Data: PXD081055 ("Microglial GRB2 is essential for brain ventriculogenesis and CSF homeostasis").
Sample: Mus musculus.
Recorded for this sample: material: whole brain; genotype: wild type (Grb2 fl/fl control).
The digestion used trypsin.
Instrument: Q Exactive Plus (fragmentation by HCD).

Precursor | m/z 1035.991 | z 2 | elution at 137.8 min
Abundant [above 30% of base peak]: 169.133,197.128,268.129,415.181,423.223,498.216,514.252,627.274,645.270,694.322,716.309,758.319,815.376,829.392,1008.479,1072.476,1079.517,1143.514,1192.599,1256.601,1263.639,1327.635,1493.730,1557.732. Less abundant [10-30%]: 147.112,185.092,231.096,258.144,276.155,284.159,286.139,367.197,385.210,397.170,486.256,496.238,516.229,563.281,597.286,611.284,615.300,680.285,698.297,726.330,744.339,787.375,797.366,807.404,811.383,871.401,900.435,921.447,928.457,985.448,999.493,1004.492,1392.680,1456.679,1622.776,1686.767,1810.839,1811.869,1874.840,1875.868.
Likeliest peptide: VPSTETEALASNLM[Oxidation]GMFEK
Certainty: 60%
Could also be: VPSTETEALASNLMGM[Oxidation]FEK, 40%
From protein: Rab GDP dissociation inhibitor alpha (Gdi1, P50396) | Position in protein: 119-137 | Organism: Mus musculus
Annotated peaks (top candidate): y1 at 147.112, a2 at 169.133, internal PS at 185.092, b2 at 197.128, internal TE at 231.096, y2-H2O at 258.144, internal PST-H2O at 268.129, y2 at 276.155, b3 at 284.159, internal PST at 286.139, b4-H2O at 367.197, b4 at 385.210, internal PSTE at 415.181, y3 at 423.223, a5 at 486.256, b5-H2O at 496.238, b5 at 514.252, internal PSTET at 516.229, b6-H2O at 597.286, y5 at 611.284, b6 at 615.300, internal PSTETE at 645.270, y6-CH4SO at 694.322, b7-H2O at 726.330, b7 at 744.339, y6 at 758.319, a8 at 787.375, b8-H2O at 797.366, y7-CH4SO at 807.404, b8 at 815.376, y7 at 871.401, y8-CH4SO at 921.447, b9 at 928.457, y8 at 985.448, b10 at 999.493, y9-CH4SO at 1008.479, y9 at 1072.476, y10-CH4SO at 1079.517, y10 at 1143.514, y11-CH4SO at 1192.599, y11 at 1256.601, y12-CH4SO at 1263.639, y12 at 1327.635, y13-CH4SO at 1392.680, y13 at 1456.679, y14-CH4SO at 1493.730, y14 at 1557.732, y15-CH4SO at 1622.776, y15 at 1686.767, y17-CH4SO at 1810.839, y17 at 1874.840